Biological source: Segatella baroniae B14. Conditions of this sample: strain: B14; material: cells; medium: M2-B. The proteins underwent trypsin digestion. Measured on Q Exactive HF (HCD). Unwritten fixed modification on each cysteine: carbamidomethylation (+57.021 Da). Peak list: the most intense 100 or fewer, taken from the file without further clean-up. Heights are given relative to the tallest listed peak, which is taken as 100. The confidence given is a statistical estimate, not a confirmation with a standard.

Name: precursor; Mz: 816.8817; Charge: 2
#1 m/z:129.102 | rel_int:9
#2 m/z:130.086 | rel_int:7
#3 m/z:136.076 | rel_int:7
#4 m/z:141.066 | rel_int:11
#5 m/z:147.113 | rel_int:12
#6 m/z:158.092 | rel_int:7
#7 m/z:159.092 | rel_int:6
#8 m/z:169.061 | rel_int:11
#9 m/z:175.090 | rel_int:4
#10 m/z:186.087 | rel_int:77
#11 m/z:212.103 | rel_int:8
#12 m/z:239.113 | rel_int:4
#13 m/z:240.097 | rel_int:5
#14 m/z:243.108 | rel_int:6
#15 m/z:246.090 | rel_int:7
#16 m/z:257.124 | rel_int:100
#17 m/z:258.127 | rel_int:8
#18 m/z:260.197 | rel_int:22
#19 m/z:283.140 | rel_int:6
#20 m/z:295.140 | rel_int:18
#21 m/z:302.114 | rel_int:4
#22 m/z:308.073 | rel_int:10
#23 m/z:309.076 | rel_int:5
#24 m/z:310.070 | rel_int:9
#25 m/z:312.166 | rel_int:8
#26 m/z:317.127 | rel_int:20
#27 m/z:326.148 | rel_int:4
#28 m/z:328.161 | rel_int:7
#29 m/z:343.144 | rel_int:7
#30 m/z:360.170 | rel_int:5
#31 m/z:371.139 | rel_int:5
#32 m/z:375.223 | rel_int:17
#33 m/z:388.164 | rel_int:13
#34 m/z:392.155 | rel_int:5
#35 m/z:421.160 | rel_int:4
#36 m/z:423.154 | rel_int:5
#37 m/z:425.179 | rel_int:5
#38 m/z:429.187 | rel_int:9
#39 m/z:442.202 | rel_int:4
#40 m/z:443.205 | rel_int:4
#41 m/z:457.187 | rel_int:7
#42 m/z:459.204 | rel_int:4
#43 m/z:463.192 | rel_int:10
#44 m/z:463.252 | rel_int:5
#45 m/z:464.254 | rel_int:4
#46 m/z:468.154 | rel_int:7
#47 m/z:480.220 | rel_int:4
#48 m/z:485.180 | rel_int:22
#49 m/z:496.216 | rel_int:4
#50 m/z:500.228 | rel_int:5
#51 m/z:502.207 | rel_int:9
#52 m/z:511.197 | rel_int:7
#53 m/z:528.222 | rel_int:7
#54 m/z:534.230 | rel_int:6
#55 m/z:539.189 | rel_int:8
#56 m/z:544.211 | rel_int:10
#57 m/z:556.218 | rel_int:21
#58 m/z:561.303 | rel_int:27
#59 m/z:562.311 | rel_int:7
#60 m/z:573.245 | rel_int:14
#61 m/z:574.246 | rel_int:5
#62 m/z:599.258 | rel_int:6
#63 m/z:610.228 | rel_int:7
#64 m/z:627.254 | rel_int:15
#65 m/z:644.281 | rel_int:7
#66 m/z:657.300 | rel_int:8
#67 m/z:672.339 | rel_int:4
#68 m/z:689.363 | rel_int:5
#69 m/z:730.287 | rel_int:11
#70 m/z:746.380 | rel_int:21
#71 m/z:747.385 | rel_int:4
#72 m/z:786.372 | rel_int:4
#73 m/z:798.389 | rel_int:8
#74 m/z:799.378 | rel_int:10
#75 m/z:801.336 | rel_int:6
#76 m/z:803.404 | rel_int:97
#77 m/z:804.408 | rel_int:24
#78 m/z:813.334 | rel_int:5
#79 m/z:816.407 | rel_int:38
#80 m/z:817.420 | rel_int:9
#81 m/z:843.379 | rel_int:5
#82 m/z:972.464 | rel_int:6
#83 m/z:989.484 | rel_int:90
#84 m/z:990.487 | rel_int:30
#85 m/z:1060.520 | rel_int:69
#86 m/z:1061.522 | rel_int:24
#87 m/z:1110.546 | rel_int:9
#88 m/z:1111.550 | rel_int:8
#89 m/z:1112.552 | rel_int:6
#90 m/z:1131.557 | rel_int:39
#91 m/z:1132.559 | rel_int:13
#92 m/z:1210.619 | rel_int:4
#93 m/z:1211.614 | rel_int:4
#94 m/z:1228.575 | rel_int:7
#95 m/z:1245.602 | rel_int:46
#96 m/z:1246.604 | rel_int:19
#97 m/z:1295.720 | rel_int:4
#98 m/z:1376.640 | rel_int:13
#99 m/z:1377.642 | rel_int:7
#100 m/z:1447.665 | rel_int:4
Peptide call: ANAMNAAWGGQWDLK
Estimated confidence: almost certain, 98%
Mods: none
Theoretical neutral mass: 1631.7515 Da
Explained intensity: 74%
From protein: Putative flavin reductase domain protein (PBR_1279, D8DTM8)
Neutral mass: 1631.749 Da
Matched peaks:
y1-18 129.102
y1-17 130.086
y1 147.113
a2 158.092
imm. W 159.092
b2-17 169.061
b2 186.087
b3-18 239.113
b3-17 240.097
internal GGQ 243.108
internal MN 246.090
b3 257.124
b3 isotope 258.127
y2 260.197
internal WD 302.114
internal NAM 317.127
a4 360.170
b4-17 371.139
y3 375.223
b4 388.164
internal WGGQ 429.187
internal NAAW 443.205
b5-17 485.180
b5 502.207
b6-17 556.218
y4 561.303
y4 isotope 562.311
b6 573.245
b6 isotope 574.246
b7-17 627.254
b7 644.281
y5-17 672.339
y5 689.363
y6 746.380
y6 isotope 747.385
y7-17 786.372
y7 803.404
y7 isotope 804.408
b8-17 813.334
y8-17 972.464
y8 989.484
y8 isotope 990.487
y9 1060.520
y9 isotope 1061.522
y10 1131.557
y10 isotope 1132.559
y11-17 1228.575
y11 1245.602
y11 isotope 1246.604
y12 1376.640
y12 isotope 1377.642
y13 1447.665